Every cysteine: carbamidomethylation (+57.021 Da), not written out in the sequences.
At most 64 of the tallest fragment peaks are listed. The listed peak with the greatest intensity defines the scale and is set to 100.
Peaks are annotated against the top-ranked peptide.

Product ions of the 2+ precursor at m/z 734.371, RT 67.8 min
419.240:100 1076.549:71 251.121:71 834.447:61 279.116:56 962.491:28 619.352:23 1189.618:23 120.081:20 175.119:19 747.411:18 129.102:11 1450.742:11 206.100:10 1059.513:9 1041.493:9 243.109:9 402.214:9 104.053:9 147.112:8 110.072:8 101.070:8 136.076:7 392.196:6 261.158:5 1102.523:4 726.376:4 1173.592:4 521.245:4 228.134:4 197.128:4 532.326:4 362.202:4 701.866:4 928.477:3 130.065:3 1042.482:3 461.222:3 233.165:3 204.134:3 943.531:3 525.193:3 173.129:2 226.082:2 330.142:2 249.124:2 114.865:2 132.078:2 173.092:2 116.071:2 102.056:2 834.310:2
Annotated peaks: 175.119 (y1) | 419.240 (y3) | 532.326 (y4) | 619.352 (y5) | 747.411 (y6) | 834.447 (y7) | 962.491 (y8) | 1076.549 (y9) | 1189.618 (y10) | 279.116 (b2) | 392.196 (b3) | 402.214 (y3-17) | 1059.513 (y9-17) | 251.121 (a2) | 228.134 (internal IN) | 233.165 (internal FI-28) | 243.109 (internal NQ) | 261.158 (internal FI) | 330.142 (internal NQS) | 101.070 (Imm-Q) | 104.053 (Imm-M) | 120.081 (Imm-F)
Assignment: MFINQSQSIPFR, 99%
Mods: none
Molecular formula: C66H102N18O18S
Theoretical neutral mass: 1466.7340 Da
Cleavages seen: 9 of 11
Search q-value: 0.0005
Protein: Dynein, axonemal, heavy chain 3, isoform D (Dnah3, Q9VZ77)
Position in protein: 3966-3977
Observed mass: 1466.727 Da

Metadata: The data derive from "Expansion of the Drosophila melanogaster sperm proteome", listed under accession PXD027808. Species of origin: Drosophila melanogaster. The sample: strain: w1118; material: sperm from seminal vesicles; time: 7 days old; medium: cornmeal medium. Proteins were digested with trypsin. Source instrument: Q Exactive.